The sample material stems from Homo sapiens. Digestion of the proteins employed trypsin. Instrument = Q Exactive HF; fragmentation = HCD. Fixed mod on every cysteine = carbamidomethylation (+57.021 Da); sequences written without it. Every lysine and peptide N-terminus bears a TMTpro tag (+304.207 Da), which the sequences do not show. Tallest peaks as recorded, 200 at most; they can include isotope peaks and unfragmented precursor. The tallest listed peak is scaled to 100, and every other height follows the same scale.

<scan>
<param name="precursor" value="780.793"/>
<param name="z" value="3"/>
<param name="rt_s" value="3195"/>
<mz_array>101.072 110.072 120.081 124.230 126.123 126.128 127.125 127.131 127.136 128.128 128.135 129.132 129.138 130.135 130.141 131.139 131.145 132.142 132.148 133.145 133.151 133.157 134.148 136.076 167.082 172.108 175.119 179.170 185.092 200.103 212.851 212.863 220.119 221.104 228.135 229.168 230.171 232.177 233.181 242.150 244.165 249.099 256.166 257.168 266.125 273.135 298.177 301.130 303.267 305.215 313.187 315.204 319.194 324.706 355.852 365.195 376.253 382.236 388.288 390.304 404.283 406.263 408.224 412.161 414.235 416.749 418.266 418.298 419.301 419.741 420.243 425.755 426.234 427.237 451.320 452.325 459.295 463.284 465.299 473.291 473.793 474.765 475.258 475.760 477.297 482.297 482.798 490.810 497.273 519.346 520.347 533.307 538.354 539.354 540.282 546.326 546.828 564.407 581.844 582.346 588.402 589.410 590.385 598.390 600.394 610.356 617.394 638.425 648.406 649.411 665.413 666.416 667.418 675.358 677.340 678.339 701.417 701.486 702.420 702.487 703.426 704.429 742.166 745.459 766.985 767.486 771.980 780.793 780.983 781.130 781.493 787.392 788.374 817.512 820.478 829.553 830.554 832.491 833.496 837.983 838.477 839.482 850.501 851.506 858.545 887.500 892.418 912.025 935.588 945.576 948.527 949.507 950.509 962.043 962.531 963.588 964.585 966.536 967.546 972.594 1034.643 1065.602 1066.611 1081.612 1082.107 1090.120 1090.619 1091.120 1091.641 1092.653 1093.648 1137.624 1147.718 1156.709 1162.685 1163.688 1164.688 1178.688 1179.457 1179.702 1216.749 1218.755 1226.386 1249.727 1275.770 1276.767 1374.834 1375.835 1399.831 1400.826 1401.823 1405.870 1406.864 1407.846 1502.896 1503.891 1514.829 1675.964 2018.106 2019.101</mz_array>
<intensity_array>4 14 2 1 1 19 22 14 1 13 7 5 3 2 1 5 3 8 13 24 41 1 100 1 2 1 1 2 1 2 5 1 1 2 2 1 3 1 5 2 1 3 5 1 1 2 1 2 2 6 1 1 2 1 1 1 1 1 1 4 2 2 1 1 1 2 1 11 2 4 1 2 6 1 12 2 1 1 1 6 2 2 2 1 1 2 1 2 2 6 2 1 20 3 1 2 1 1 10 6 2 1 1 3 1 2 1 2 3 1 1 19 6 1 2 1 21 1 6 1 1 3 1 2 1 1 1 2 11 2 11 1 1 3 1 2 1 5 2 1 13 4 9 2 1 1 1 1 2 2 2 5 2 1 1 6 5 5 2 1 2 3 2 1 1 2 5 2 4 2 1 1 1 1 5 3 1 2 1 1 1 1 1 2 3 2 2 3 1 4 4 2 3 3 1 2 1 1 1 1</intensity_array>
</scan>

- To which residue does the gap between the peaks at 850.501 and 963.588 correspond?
  The difference is 113.087, which corresponds to leucine or isoleucine (L/I), residue mass 113.084.

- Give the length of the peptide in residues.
  It has 15 residues.

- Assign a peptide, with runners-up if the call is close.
  ITFPSLQALVQHYSK
Certainty: very strong

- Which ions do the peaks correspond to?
  101.072 [immonium Q]; 110.072 [immonium H]; 120.081 [immonium F]; 126.123 [reporter]; 126.128 [reporter]; 127.125 [reporter]; 127.131 [reporter]; 127.136 [reporter]; 128.128 [reporter]; 128.135 [reporter]; 129.132 [reporter]; 129.138 [reporter]; 130.135 [reporter]; 130.141 [reporter]; 131.139 [reporter]; 131.145 [reporter]; 132.142 [reporter]; 132.148 [reporter]; 133.145 [reporter]; 133.151 [reporter]; 133.157 [reporter]; 134.148 [reporter]; 136.076 [immonium Y]; 167.082 [PS-H2O internal]; 172.108 [QA-CO internal]; 185.092 [PS internal]; 200.103 [QA internal]; 228.135 [VQ internal]; 242.150 [LQ internal]; 266.125 [QH internal]; 273.135 [HY-CO internal]; 298.177 [PSL internal]; 301.130 [HY internal]; 305.215 [cleaved tag]; 313.187 [LQA internal]; 365.195 [VQH internal]; 390.304 [a1]; 418.298 [b1]; 419.301 [b1 M+1]; 419.741 [y4++]; 420.243 [y4++ M+1]; 426.234 [PSLQ internal]; 427.237 [PSLQ internal M+1]; 451.320 [y1]; 452.325 [y1 M+1]; 474.765 [y5-H2O++]; 475.258 [y5-NH3++]; 475.760 [y5-NH3++ M+1]; 497.273 [PSLQA internal]; 519.346 [b2]; 520.347 [b2 M+1]; 533.307 [y6++]; 538.354 [y2]; 539.354 [y2 M+1]; 610.356 [PSLQAL internal]; 638.425 [a3]; 648.406 [b3-H2O]; 649.411 [b3-H2O M+1]; 666.416 [b3]; 667.418 [b3 M+1]; 701.417 [y3]; 702.420 [y3 M+1]; 703.426 [y3 M+2]; 745.459 [b4-H2O]; 780.793 [p+++]; 781.130 [p+++ M+1]; 820.478 [b12++]; 832.491 [b5-H2O]; 833.496 [b5-H2O M+1]; 837.983 [y12++]; 838.477 [y4]; 839.482 [y4 M+1]; 850.501 [b5]; 851.506 [b5 M+1]; 935.588 [a6]; 945.576 [b6-H2O]; 948.527 [y5-H2O]; 949.507 [y5-NH3]; 950.509 [y5-NH3 M+1]; 962.043 [y14++]; 963.588 [b6]; 964.585 [b6 M+1]; 966.536 [y5]; 967.546 [y5 M+1]; 1065.602 [y6]; 1066.611 [y6 M+1]; 1091.641 [b7]; 1092.653 [b7 M+1]; 1093.648 [b7 M+2]; 1162.685 [b8]; 1163.688 [b8 M+1]; 1164.688 [b8 M+2]; 1178.688 [y7]; 1249.727 [y8]; 1275.770 [b9]; 1276.767 [b9 M+1]; 1374.834 [b10]; 1375.835 [b10 M+1]; 1502.896 [b11]; 1503.891 [b11 M+1]

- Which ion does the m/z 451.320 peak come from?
  The peak at m/z 451.320 belongs to y1, i.e. the last residue (K), charge 1+.

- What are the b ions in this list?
  b1, b2, b3, b5, b6, b7, b8, b9, b10, b11 and b12.

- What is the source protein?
  Tyrosine-protein kinase Blk (BLK, P51451), residues 193 to 207.